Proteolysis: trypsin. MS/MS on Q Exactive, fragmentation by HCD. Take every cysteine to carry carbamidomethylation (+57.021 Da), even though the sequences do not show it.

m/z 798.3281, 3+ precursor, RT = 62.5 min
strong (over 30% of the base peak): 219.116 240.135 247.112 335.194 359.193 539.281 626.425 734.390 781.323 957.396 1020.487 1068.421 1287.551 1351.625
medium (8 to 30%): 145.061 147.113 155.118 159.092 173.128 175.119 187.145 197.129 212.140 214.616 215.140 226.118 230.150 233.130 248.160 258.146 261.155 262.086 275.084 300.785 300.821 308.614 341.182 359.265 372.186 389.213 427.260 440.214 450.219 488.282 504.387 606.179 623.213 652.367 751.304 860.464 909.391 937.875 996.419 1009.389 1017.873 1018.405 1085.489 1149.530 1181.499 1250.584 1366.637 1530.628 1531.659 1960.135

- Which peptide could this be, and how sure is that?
  GSITCNDDGWSDKPSCYDSTK
Reliability: 0.99

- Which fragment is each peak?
  y8 at 957.396, b3-H2O at 240.135, y3 at 335.194, y11 at 1287.551, y18^2+ at 1068.421, b4 at 359.193, b4-H2O at 341.182, y9 at 1085.489, a3 at 230.150, y1 at 147.113, y4 at 450.219, internal PSCYD at 623.213, y2 at 248.160, y16^2+ at 937.875, b3 at 258.146, y3-H2O^2+ at 159.092, b2 at 145.061, y17-NH3^2+ at 1009.389